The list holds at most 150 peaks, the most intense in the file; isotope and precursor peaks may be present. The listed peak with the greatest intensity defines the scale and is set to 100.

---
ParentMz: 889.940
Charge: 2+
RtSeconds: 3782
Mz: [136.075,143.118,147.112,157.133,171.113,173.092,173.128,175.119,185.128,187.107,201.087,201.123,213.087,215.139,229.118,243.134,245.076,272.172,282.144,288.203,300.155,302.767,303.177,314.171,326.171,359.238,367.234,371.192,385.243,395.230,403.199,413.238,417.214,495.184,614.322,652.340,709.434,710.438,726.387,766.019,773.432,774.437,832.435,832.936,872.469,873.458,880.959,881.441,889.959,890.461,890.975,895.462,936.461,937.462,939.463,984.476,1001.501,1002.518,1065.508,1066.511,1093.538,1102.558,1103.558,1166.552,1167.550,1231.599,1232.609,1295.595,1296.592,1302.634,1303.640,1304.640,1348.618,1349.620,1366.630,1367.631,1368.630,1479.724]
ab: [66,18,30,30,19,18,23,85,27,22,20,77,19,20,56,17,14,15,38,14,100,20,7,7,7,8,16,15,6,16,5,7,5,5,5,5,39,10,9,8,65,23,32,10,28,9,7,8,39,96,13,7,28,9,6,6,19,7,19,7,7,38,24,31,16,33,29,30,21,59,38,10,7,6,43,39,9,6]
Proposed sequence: EVAIAETEM[Dioxidation]P[Oxidation]GLMALR
Match probability: 0.50
Also possible: EVAIAETEM[Dioxidation]PGLM[Oxidation]ALR 0.40
The fragments leave the site open.
Precursor neutral mass: 1777.865 Da
Fragment assignments, assuming the first: 143.118 (internal-VA-28) | 157.133 (internal-AI-28) | 171.113 (internal-VA) | 173.092 (internal-AE-28) | 175.119 (y1) | 185.128 (internal-AI) | 201.087 (internal-AE) | 201.123 (a2) | 229.118 (b2) | 282.144 (b3-18) | 288.203 (y2) | 300.155 (b3) | 314.171 (internal-IAE) | 359.238 (y3) | 385.243 (a4) | 395.230 (b4-18) | 413.238 (b4) | 773.432 (y7) | 774.437 (y7 iso1) | 936.461 (y8) | 937.462 (y8 iso1) | 1065.508 (y9) | 1066.511 (y9 iso1) | 1166.552 (y10) | 1167.550 (y10 iso1) | 1295.595 (y11) | 1296.592 (y11 iso1) | 1348.618 (y12-18) | 1349.620 (y12-18 iso1) | 1366.630 (y12) | 1367.631 (y12 iso1) | 1368.630 (y12 iso2) | 1479.724 (y13)

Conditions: Digested with trypsin. The instrument in this experiment was Q Exactive.